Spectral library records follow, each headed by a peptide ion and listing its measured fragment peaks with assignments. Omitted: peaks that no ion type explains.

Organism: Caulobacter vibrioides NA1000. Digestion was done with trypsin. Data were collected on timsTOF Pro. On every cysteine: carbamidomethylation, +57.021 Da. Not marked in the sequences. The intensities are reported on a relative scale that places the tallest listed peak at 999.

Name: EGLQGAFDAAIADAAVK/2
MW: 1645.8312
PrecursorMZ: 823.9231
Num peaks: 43
257.123 49 internal QGA
282.144 88 b3-H2O
299.171 82 internal GLQ
300.155 112 b3
317.218 63 y3
334.137 89 internal AFD
371.195 48 internal DAAI
388.256 129 y4
400.220 77 a4
410.204 280 b4-H2O
411.188 44 b4-NH3
428.215 260 b4
467.226 495 b5-H2O
485.236 63 b5
503.286 205 y5
528.274 142 a6
538.262 425 b6-H2O
556.272 360 b6
574.318 302 y6
665.342 305 y14-H2O++
674.350 362 y14++
685.336 113 b7-H2O
686.318 57 b7-NH3
687.404 385 y7
703.341 180 b7
750.895 40 y16-NH3++
758.443 367 y8
800.365 51 b8-H2O
818.375 96 b8
829.482 478 y9
871.401 84 b9-H2O
889.402 132 b9
942.429 121 b10-H2O
944.506 569 y10
960.432 70 b10
1055.519 44 b11-H2O
1091.576 604 y11
1162.615 103 y12
1219.635 683 y13
1330.670 38 y14-NH3
1347.696 499 y14
1460.778 96 y15
1646.844 999 precursor
Match probability: 0.99

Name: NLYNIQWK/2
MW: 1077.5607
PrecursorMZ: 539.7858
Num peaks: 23
200.138 47 a2
228.134 52 b2
278.114 114 internal YN
315.182 31 y2-H2O
316.164 28 y2-NH3
333.191 209 y2
356.192 54 internal NIQ
373.187 16 b3-H2O
374.170 42 b3-NH3
391.199 215 b3
443.240 103 y3-H2O
444.225 207 y3-NH3
461.252 149 y3
488.214 29 b4-NH3
505.237 55 b4
519.256 114 internal YNIQ
542.273 23 internal NIQW
574.334 186 y4
601.298 13 b5-NH3
671.352 54 y5-NH3
688.378 478 y5
851.441 999 y6
964.524 55 y7
Match probability: 0.99

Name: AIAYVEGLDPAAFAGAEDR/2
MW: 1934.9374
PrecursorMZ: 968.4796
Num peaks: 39
235.145 31 internal YV-CO
256.164 92 b3
263.138 27 internal YV
284.122 30 internal DPA
348.190 44 internal IAY
391.232 237 a4
415.183 47 internal EGLD
419.190 27 y3
419.231 355 b4
447.259 35 internal IAYV
449.202 29 internal YVEG
463.222 82 internal AYVE
490.227 40 y4
490.302 112 a5
502.751 25 y10++
518.300 343 b5
547.248 177 y5
618.284 194 y6
619.345 69 a6
647.342 310 b6
704.366 276 b7
747.345 147 y7-H2O
765.351 201 y7
789.449 88 a8
817.449 191 b8
836.392 111 y8
876.419 27 y17++
907.424 43 y9
914.462 56 b9-H2O
932.474 251 b9
986.480 29 y10-H2O
1004.480 999 y10
1119.509 431 y11
1171.620 28 b12
1232.587 109 y12
1289.608 206 y13
1418.650 287 y14
1517.730 39 y15
1680.776 102 y16
Match probability: 0.99

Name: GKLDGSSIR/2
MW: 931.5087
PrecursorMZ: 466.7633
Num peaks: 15
281.196 90 b3-H2O
288.204 16 y2
299.206 90 b3
375.236 37 y3
414.236 53 b4
457.755 38 precursor-H2O++
462.266 32 y4
519.289 591 y5
616.299 61 y6-H2O
634.315 931 y6
729.389 49 y7-H2O
730.379 26 y7-NH3
747.400 999 y7
875.496 70 y8
932.519 287 precursor
Match probability: 0.99